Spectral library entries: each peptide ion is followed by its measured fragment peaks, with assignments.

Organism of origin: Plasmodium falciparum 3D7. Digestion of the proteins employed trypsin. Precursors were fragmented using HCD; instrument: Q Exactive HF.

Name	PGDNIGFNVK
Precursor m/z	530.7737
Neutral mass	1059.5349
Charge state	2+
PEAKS
74.061 / 8
84.045 / 11
84.081 / 100 imm K-NH3
86.097 / 98 imm L/I
87.056 / 27 imm N
102.055 / 9
110.071 / 14
112.087 / 11
116.071 / 9
120.081 / 33 imm F
127.087 / 14 a2
129.102 / 63 y1-H2O
130.086 / 23 y1-NH3
136.075 / 28
141.101 / 12
147.112 / 27 y1
155.081 / 17 b2
158.092 / 12
169.097 / 22
175.119 / 53
179.048 / 21
197.128 / 10
205.097 / 8
215.138 / 13
220.281 / 32
225.124 / 9
228.134 / 9
234.085 / 10
243.133 / 9
246.180 / 9 y2
255.107 / 13
270.108 / 21 b3
272.135 / 25
287.098 / 9 internal GDN
294.116 / 13
298.139 / 16
316.098 / 23
319.139 / 15 internal GFN
339.128 / 10
360.222 / 11 y3
367.119 / 11 b4-NH3
372.188 / 11
373.186 / 10
384.149 / 15 b4
401.175 / 17
402.244 / 11
415.172 / 36
424.174 / 17
449.204 / 15
457.717 / 48
480.718 / 13
500.240 / 15
500.715 / 9
509.233 / 20
513.278 / 19
514.263 / 11
516.225 / 23
522.234 / 9
564.314 / 19 y5
738.331 / 16
889.363 / 11
963.495 / 9 y9
991.445 / 8
1009.455 / 17
$$$$
How sure: very high